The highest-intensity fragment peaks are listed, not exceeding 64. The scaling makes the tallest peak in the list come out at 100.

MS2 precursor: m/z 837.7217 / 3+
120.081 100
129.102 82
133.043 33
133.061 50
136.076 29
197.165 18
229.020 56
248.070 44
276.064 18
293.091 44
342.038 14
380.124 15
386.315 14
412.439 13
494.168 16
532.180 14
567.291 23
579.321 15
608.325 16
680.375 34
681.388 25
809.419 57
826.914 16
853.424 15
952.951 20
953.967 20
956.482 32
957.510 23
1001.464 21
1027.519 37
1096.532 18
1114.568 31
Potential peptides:
1. KGYAFIEFASFEDAKEALNSC[Carbamidomethyl]N: 0.99
PTMs: carbamidomethylation on C21
Chemical formula: C112H163N27O37S
Theoretical neutral mass: 2510.1424 Da
Backbone bonds with an ion: 11 of 21
From protein: Nucleolin (NCL, P19338)
Protein positions: 523-544
Precursor neutral mass: 2510.143 Da
Residues the ladder does not order: K1-F5, F11-A17
Labelled peaks: 133.061 y1+ | 293.091 y2+ | 380.124 y3+ | 494.168 y4+ | 567.291 b5+ | 680.375 b6+ | 809.419 b7+ | 956.482 b8+ | 1027.519 b9+ | 1114.568 b10+ | 952.951 b17++ | 276.064 y2-NH3+ | 1096.532 b10-H2O+ | 248.070 SC[Carbamidomethyl] internal | 120.081 Imm-F | 133.043 Imm-C(cam) | 136.076 Imm-Y

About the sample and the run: The sample under study is from Homo sapiens. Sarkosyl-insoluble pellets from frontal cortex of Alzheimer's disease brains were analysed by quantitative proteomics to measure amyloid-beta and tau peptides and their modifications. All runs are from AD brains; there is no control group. Sample conditions: material: frontal cortex; clinical group: Alzheimer's disease. The proteins were cleaved with Lys-N. Acquired on Orbitrap Eclipse with HCD.